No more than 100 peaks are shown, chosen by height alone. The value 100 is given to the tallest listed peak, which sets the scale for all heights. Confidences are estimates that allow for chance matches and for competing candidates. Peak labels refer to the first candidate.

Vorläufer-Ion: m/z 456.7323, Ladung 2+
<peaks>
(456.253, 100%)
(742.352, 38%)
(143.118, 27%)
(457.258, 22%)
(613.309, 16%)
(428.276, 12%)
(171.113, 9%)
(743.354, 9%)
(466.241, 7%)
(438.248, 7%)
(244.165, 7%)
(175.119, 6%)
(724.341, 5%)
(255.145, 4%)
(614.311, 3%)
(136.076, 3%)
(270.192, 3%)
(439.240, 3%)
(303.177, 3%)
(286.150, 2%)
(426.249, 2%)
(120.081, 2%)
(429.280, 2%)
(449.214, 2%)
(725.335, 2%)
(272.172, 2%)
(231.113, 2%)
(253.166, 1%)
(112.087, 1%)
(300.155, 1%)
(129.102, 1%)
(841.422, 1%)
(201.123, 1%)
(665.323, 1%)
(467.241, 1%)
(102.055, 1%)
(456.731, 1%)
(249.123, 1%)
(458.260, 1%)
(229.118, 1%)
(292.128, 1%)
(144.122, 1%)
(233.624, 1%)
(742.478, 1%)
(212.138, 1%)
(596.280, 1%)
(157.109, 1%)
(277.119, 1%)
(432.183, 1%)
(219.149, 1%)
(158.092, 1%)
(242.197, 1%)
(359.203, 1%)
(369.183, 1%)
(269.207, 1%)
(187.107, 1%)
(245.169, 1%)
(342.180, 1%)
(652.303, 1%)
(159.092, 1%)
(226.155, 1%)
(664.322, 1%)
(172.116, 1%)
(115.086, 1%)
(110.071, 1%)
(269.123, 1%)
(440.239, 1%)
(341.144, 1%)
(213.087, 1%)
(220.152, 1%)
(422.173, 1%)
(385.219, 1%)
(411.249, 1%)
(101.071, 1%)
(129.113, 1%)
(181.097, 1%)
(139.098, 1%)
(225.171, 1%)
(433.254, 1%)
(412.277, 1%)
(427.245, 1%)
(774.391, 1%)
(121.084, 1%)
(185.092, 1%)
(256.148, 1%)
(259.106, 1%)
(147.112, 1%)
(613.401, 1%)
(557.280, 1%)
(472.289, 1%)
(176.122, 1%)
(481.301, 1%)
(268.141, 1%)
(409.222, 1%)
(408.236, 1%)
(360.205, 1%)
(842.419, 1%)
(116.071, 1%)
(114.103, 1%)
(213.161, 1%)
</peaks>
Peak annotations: 175.119 -> y1 +R, 303.177 -> y2 +Q, 466.241 -> y3 +Y, 613.309 -> y4 +F, 742.352 -> y5 +E, 841.422 -> y6 +V, 171.113 -> b2 +AV, 300.155 -> b3 +E, 157.109 -> y1-H2O, 158.092 -> y1-NH3, 286.150 -> y2-NH3, 449.214 -> y3-NH3, 596.280 -> y4-NH3, 724.341 -> y5-H2O, 143.118 -> a2, 456.731 -> parent^2, 201.123 -> internal VE-CO, 229.118 -> internal VE, 249.123 -> internal EF-CO, 259.106 -> internal EF-H2O, 277.119 -> internal EF, 292.128 -> internal YQ, 101.071 -> immonium Q, 102.055 -> immonium E, 112.087 -> immonium R-NH3, 120.081 -> immonium F, 129.113 -> immonium R, 136.076 -> immonium Y, 121.084 -> immonium F M+1, 144.122 -> a2 M+1, 172.116 -> b2 M+1, 176.122 -> y1 M+1, 467.241 -> y3 M+1, 614.311 -> y4 M+1, 743.354 -> y5 M+1, 842.419 -> y6 M+1
Putative IDs:
- AVEFYQR (prob. 99%)
Elemental formula: C42H61N11O12; Intensity explained: 44%; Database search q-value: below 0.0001; Measured neutral mass: 911.450 Da; Order not shown by the fragments: none

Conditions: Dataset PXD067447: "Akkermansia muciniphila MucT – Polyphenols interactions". Sample species: Akkermansia muciniphila ATCC BAA-835. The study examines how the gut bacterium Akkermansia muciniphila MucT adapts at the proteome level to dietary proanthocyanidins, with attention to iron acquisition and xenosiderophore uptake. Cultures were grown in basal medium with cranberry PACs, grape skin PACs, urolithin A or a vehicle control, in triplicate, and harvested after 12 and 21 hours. Enzyme used for proteolysis: trypsin. Instrument used: Orbitrap Exploris 480. Fragmentation used: HCD.